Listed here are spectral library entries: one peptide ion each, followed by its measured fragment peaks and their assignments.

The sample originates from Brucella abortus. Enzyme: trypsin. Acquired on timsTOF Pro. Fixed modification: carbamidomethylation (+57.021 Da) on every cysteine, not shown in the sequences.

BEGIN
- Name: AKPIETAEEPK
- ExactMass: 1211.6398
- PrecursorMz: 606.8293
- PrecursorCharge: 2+
226.705/4% 254.147/9% 285.119/9% 294.117/5% 312.130/5% 327.176/4% 330.139/6% 331.133/9%
340.184/3% [int PIE] 350.154/4% 355.201/7% [y3-H2O] 359.193/4% 366.181/5% 391.203/5% 409.224/4% 411.197/4%
431.165/5% 442.238/5% 465.200/5% 484.234/4% [y4-H2O] 485.227/5% [y4-NH3] 496.288/4% 507.262/100% [y9++] 522.244/5%
522.277/4% 523.294/4% 526.258/4% 534.280/4% 534.777/7% 543.282/6% 562.303/4% [y10-H2O++] 562.829/5%
570.269/6% 571.302/4% [y10++] 573.287/6% [y5] 574.290/7% 578.798/6% 597.315/9% 598.332/5% 598.797/5%
599.801/5% 613.328/6% 673.300/5% 674.336/10% [y6] 684.348/4% 707.326/6% 731.283/4% 735.353/4%
738.349/4% 767.416/4% 770.356/23% 771.338/4% 785.421/19% 803.375/72% [y7] 803.934/4% 866.478/4%
881.440/4% 917.470/10% 953.504/5% 966.511/6% 1013.513/61% [y9] 1014.481/4% 1085.549/4% 1141.617/19% [y10]
END
Estimated confidence: 99%

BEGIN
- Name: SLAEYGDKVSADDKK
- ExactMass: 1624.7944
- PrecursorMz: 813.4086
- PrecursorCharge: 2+
201.122/3% [b2] 240.141/3% 272.163/3% [b3] 323.130/3% 365.163/4% 373.202/3% [y3-NH3] 390.233/4% [y3] 401.203/8% [b4]
403.208/3% 435.219/4% 493.234/2% 532.232/4% 570.288/3% 599.805/3% 613.304/10% [y11++] 617.294/2%
621.298/3% [b6] 638.326/1% 641.302/3% 661.807/4% 670.828/3% 687.297/2% 687.671/3% 713.349/3% [y13++]
736.311/6% [b7] 762.397/2% [y7] 784.092/4% 804.397/2% [parent-H2O++] 805.402/6% 891.502/2% 916.454/2% 963.485/2% [b9]
1006.517/3% 1050.505/3% [b10] 1062.560/3% [y10] 1079.521/1% 1080.442/2% 1225.606/3% [y11] 1228.679/1% 1625.805/100% [parent]
END
Estimated confidence: 99%

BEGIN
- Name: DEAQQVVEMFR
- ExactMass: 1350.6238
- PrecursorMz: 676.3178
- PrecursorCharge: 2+
245.076/20% [b2] 245.088/22% 246.118/31% 295.109/16% 316.112/67% [b3] 328.165/28% 337.023/32% 358.171/22%
359.980/30% 383.980/22% 397.186/25% 405.549/22% 425.542/22% 427.226/15% 438.244/19% 439.219/17%
444.177/38% [b4] 453.231/44% [y3] 457.516/29% 459.558/20% 461.190/33% 474.191/20% 484.192/28% 507.045/17%
509.770/16% [y8-H2O++] 515.273/19% 519.270/52% 542.699/17% 554.288/24% [y9++] 572.214/14% 582.274/100% [y4] 589.134/15%
589.445/30% 602.733/24% 608.114/31% 628.343/21% 655.265/16% 664.290/16% 664.319/19% [y5-NH3] 671.292/28% [b6]
671.312/17% 681.329/85% 681.338/78% [y5] 691.330/13% 698.351/13% 699.418/15% 711.903/19% 746.201/20%
763.381/18% [y6-NH3] 780.401/87% [y6] 780.429/27% 781.423/20% 826.978/16% 884.937/28% 892.448/20% 908.468/92% [y7]
910.466/26% 966.457/19% 985.533/13% 1033.473/17% 1037.522/33% 1073.489/19% 1107.571/31% [y9] 1246.601/21%
END
Estimated confidence: 99%